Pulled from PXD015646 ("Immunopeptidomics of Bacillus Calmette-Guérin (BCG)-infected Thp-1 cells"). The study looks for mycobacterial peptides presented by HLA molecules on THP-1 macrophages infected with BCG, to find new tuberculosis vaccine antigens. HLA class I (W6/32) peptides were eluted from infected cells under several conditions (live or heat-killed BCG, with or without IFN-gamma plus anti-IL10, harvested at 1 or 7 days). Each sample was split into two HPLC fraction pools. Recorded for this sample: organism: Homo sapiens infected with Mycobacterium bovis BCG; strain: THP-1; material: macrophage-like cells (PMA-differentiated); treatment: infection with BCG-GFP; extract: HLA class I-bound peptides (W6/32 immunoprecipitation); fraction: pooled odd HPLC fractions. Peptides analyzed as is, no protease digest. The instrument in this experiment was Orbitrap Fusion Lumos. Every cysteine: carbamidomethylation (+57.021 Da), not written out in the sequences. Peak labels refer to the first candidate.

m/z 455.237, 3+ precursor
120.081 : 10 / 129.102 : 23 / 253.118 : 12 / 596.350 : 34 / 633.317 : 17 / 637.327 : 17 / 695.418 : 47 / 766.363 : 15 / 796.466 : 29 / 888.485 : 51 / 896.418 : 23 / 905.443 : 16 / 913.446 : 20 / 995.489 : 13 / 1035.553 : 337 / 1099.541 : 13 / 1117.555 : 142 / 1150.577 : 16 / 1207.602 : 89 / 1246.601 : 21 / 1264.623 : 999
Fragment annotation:
253.118 → y2+ +SF
637.327 → y5+ +ERV
766.363 → y6+ +E
1035.553 → y8+ +LR
1150.577 → y9+ +D
1207.602 → y10+ +G
1264.623 → y11+ +G
905.443 → y7-NH3+
1246.601 → y11-H2O+
995.489 → b9-NH3+
129.102 → a2+
120.081 → immonium F
Peptide matches:
* VGGDLREERVSF [0.99]
Modifications: none
Molecular formula: C58H94N18O20
Calculated mass: 1362.6892 Da
Bonds covered: 7 of 11
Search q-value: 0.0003
Protein match: Malonate--CoA ligase ACSF3, mitochondrial (ACSF3, Q4G176)
Position in protein: 89-100
Order not fixed by the main ion series: L5-R6, E8-V10, S11-F12